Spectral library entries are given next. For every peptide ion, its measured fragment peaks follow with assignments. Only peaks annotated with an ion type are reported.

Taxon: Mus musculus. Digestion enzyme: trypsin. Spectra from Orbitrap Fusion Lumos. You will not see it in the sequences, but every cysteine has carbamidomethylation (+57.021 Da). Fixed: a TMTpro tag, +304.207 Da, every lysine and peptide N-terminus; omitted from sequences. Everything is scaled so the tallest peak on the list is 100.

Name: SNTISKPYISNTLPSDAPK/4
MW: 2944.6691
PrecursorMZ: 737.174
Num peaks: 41
136.075 6 imm(Y)
157.097 5 PS-CO internal
185.092 5 PS internal
216.097 3 NT internal
233.128 10 PY-CO internal
261.123 14 PY internal
282.108 7 PSD-H2O internal
285.119 5 SNT-H2O internal
300.118 24 PSD internal
303.129 4 SNT internal
305.214 28 cleaved tag
371.155 9 PSDA internal
374.207 5 PYI internal
392.246 7 b(1)
451.319 40 y(1)
502.330 4 SK-H2O internal
506.288 7 b(2)
520.344 12 SK internal
548.372 100 y(2)
589.326 3 b(3)-H2O
607.336 23 b(3)
619.409 18 y(3)
692.423 5 a(4)
720.419 13 b(4)
734.435 5 y(4)
807.447 4 b(5)
821.467 9 y(5)
918.519 39 y(6)
1211.759 16 a(6)
1221.743 11 b(6)-H2O
1239.753 92 b(6)
1471.878 9 a(8)
1499.869 32 b(8)
1584.958 7 a(9)
1612.953 17 b(9)
1681.970 3 b(10)-H2O
1699.983 8 b(10)
1814.026 12 b(11)
1887.080 4 a(12)
1897.060 15 b(12)-H2O
1915.076 11 b(12)
Confidence: very high

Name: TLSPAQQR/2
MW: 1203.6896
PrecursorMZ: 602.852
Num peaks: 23
158.092 28 y(1)-NH3
175.119 84 y(1)
286.150 24 y(2)-NH3
297.155 49 PAQ internal
303.177 18 y(2)
305.214 23 cleaved tag
384.187 18 SPAQ internal
406.261 43 b(1)
414.209 19 y(3)-NH3
425.214 32 PAQQ internal
431.236 14 y(3)
519.345 36 b(2)
578.382 15 a(3)
582.298 77 y(5)-NH3
588.366 35 b(3)-H2O
599.325 63 y(5)
606.377 100 b(3)
669.330 23 y(6)-NH3
686.356 33 y(6)
746.471 12 a(5)
774.466 32 b(5)
799.440 37 y(7)
902.523 11 b(6)
Confidence: very high

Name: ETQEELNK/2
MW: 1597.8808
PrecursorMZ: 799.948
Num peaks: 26
212.102 18 TQ-H2O internal
230.113 21 TQ internal
305.214 89 cleaved tag
359.155 8 TQE internal
406.261 32 a(1)
434.256 98 b(1)
451.319 92 y(1)
507.308 9 a(2)
535.304 38 b(2)
548.336 9 y(2)-NH3
565.362 63 y(2)
635.366 14 a(3)
645.351 9 b(3)-H2O
663.362 43 b(3)
678.446 45 y(3)
764.409 20 a(4)
792.404 57 b(4)
807.488 22 y(4)
893.451 27 a(5)
921.446 100 b(5)
936.530 19 y(5)
1006.534 12 a(6)
1034.530 38 b(6)
1064.590 8 y(6)
1148.574 27 b(7)
1165.631 8 y(7)
Confidence: very high